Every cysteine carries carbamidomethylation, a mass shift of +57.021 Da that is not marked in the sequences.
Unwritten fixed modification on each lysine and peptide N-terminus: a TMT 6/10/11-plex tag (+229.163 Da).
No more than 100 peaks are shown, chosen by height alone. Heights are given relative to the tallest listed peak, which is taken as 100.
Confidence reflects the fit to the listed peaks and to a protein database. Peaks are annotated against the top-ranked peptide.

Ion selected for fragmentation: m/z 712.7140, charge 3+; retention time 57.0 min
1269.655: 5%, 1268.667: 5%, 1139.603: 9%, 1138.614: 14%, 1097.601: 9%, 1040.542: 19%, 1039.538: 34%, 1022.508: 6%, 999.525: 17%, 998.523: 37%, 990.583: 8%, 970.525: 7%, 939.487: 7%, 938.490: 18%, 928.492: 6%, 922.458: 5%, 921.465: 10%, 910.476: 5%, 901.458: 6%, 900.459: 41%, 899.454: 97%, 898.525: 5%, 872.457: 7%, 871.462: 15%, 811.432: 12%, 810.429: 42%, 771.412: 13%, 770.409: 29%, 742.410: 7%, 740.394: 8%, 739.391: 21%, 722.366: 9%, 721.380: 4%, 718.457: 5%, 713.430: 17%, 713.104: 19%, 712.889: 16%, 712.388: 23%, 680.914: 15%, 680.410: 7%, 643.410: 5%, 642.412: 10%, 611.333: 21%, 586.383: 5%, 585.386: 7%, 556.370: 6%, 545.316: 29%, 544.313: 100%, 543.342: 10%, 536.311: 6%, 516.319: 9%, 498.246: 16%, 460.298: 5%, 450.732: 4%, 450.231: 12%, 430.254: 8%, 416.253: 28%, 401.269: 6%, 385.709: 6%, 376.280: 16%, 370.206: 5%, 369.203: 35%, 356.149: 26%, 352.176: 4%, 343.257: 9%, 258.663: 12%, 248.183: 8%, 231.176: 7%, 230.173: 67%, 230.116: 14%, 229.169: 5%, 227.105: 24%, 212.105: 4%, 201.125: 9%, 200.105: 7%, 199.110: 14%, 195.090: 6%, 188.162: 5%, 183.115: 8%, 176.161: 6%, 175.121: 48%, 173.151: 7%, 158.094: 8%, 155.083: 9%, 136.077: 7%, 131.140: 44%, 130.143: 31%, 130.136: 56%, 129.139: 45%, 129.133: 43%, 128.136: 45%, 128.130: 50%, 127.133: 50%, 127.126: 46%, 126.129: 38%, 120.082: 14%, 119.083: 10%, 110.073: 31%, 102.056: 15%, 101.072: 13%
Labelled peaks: {"175.121": "y1 +R", "369.203": "y3 +GH", "498.246": "y4 +E", "611.333": "y5 +L", "739.391": "y6 +Q", "810.429": "y7 +A", "938.490": "y8 +Q", "1039.538": "y9 +T", "1138.614": "y10 +V", "416.253": "b1 +W", "544.313": "b2 +Q", "770.409": "b4 +PE", "899.454": "b5 +E", "998.523": "b6 +V", "1097.601": "b7 +V", "158.094": "y1-NH3", "352.176": "y3-NH3", "721.380": "y6-H2O", "722.366": "y6-NH3", "921.465": "y8-NH3", "1022.508": "y9-NH3", "516.319": "a2", "871.462": "a5", "970.525": "a6", "183.115": "internal VT-H2O", "195.090": "internal GH", "199.110": "internal PE-CO", "200.105": "internal QA", "201.125": "internal VT", "212.105": "internal TQ-H2O", "227.105": "internal PE", "230.116": "internal TQ", "356.149": "internal PEE", "101.072": "immonium Q", "102.056": "immonium E", "110.073": "immonium H", "230.173": "whole tag", "126.129": "tag reporter", "127.126": "tag reporter", "127.133": "tag reporter", "128.130": "tag reporter", "128.136": "tag reporter", "129.133": "tag reporter", "129.139": "tag reporter", "130.136": "tag reporter", "130.143": "tag reporter", "131.140": "tag reporter", "231.176": "whole tag iso1", "370.206": "y3 iso1", "545.316": "b2 iso1", "740.394": "y6 iso1", "771.412": "b4 iso1", "811.432": "y7 iso1", "872.457": "a5 iso1", "900.459": "b5 iso1", "901.458": "b5 iso2", "939.487": "y8 iso1", "999.525": "b6 iso1", "1040.542": "y9 iso1"}
Rank 1: WQPEEVVTQAQLEGHR
Match probability: 99%
Elemental formula: C91[13C]4H147N26[15N]O29; Calculated monoisotopic mass: 2135.0963 Da; Precursor mass error: +11.2 ppm; Explained intensity: 81%; Backbone bonds with an ion: 13 of 15; Precursor neutral mass: 2135.120 Da

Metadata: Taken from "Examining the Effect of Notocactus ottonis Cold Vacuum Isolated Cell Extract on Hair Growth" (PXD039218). Sample details: organism: Mus musculus; material: skin; treatment: vehicle (propylene glycol, ethanol, water); time: 1 week; fraction: 4. Protease for the digest: trypsin. Note that the data were acquired on Q Exactive with HCD fragmentation.